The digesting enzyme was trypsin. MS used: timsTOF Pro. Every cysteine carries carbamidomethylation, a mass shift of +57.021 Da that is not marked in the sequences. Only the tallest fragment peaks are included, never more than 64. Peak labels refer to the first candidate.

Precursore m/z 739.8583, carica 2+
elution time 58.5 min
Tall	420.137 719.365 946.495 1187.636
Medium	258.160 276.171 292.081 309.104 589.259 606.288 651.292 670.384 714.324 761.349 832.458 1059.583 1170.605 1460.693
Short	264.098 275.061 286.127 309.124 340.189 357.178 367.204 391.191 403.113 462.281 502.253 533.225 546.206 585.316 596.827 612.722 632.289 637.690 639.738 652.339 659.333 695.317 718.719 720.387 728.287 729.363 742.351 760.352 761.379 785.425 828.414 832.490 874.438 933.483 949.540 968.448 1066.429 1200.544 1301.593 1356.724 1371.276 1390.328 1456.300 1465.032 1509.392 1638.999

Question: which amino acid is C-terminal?
R = arginine.

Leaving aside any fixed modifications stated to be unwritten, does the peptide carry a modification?
None.

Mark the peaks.
258.160 y2-H2O
276.171 y2
292.081 b2
391.191 y3
403.113 b3-NH3
420.137 b3
533.225 b4
585.316 y10-H2O++
589.259 y5-NH3
606.288 y5
719.365 y6
742.351 b6-H2O
760.352 b6
832.458 y7
946.495 y8
1059.583 y9
1170.605 y10-NH3
1187.636 y10

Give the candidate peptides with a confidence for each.
CMQLNLLQSDTR, 99%

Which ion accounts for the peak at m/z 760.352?
Identity of m/z 760.352: b6 - the first 6 residues (CMQLNL), charge 1+.

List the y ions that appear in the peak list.
y2, y3, y5, y6, y7, y8, y9 and y10.

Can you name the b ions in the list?
b2, b3, b4 and b6.

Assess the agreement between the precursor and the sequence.
Using the theoretical m/z of 739.8581, one obtains an error of +0.2 ppm.